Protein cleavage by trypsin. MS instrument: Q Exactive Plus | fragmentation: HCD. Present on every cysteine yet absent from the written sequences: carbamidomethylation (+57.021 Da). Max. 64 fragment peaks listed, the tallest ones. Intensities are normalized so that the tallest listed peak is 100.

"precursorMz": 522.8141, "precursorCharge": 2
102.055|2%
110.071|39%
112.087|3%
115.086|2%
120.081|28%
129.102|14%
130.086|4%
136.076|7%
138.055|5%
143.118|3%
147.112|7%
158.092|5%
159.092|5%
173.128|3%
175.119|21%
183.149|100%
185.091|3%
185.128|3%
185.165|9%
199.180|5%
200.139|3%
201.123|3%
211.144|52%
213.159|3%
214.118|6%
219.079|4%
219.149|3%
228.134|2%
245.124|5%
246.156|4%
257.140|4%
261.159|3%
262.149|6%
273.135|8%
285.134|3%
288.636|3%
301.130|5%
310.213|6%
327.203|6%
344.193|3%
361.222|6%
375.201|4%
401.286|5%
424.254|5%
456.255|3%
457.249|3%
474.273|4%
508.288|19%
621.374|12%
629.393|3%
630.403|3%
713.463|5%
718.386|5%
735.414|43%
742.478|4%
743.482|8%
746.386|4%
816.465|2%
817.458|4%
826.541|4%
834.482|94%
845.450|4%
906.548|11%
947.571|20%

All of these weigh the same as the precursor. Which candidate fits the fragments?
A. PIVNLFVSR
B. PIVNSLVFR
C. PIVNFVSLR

Candidate A, PIVNLFVSR.

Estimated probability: 99%
Matched peaks: immonium R-NH3 (112.087); immonium F (120.081); y1-NH3 (158.092); y1 (175.119); a2 (183.149); int. IV-CO (185.165); int. NL-CO (200.139); b2 (211.144); int. IV (213.159); int. VN (214.118); int. NL (228.134); y2-NH3 (245.124); int. LF (261.159); y2 (262.149); b3 (310.213); int. IVN (327.203); y3-NH3 (344.193); y3 (361.222); int. NLF (375.201); b4 (424.254); int. VNLF (474.273); y4 (508.288); y5 (621.374); y6-NH3 (718.386); y6 (735.414); y7-H2O (816.465); y7-NH3 (817.458); y7 (834.482); y8 (947.571)